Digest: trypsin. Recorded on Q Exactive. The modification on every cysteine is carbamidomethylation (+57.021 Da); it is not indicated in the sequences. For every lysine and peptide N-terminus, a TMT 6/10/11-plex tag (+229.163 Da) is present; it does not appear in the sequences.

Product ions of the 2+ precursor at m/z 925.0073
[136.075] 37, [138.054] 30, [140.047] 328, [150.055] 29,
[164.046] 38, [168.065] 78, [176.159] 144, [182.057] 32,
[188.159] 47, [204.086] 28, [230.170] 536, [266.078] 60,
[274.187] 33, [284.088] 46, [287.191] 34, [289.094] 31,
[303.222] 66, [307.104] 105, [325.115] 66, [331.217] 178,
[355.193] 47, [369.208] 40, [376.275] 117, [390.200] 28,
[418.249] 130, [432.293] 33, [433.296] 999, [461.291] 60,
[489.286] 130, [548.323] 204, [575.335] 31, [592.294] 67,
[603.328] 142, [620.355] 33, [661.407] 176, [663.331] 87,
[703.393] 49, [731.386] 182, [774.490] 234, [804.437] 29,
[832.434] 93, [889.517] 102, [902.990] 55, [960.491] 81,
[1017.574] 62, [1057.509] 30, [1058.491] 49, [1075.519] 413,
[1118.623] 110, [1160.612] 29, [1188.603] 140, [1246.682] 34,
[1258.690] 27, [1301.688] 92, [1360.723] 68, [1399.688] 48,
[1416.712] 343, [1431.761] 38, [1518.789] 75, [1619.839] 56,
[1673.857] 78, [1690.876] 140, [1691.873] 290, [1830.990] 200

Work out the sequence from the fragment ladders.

Given a precursor m/z of 925.0073 and a charge of 2+, the neutral mass equals 1848.000 Da.

y ions in order from the C-terminus, measured from water plus a proton (19.018):
y1 376.275: +357.257 = K(+229.16)
y2 433.296: +57.021 = G
y3 548.323: +115.027 = D
y4 661.407: +113.084 = L/I
y5 774.490: +113.083 = L/I
y6 889.517: +115.027 = D
y7 1017.574: +128.057 = Q
y8 1118.623: +101.049 = T
y9 1246.682: +128.059 = Q
y10 1360.723: +114.041 = N
y11 1431.761: +71.038 = A
y12 1518.789: +87.028 = S
Beyond the last y ion, up to the whole peptide (MH+): 330.22 = T with the terminal +229.16

Series: b; read from: N-terminus; start: a proton (1.007):
b1 331.217: +330.210 = T with the terminal +229.16
b2 418.249: +87.032 = S
b3 489.286: +71.037 = A
b4 603.328: +114.042 = N
b5 731.386: +128.058 = Q
b6 832.434: +101.048 = T
b7 960.491: +128.057 = Q
b8 1075.519: +115.028 = D
b9 1188.603: +113.084 = L/I
b10 1301.688: +113.085 = L/I
b11 1416.712: +115.024 = D
The gap from the last b ion to the whole peptide (MH+, less water) is 414.28, which corresponds to a gap consistent with G + K(+229.16)

So the match is TSANQTQDIIDGK, and its mass works out to 1847.999 Da. These steps cannot tell L from I.

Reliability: high
Interpreted peaks:
intact tag 230.17
a1 303.22
b1 331.22
y1 376.28
b2 418.25
y2 433.30
a3 461.29
b3 489.29
y3 548.32
a4 575.34
b4 603.33
y4 661.41
a5 703.39
b5 731.39
y5 774.49
a6 804.44
b6 832.43
y6 889.52
b7 960.49
y7 1017.57
b8-H2O 1057.51
b8-NH3 1058.49
b8 1075.52
y8 1118.62
a9 1160.61
b9 1188.60
y9 1246.68
b10 1301.69
y10 1360.72
b11-NH3 1399.69
b11 1416.71
y11 1431.76
y12 1518.79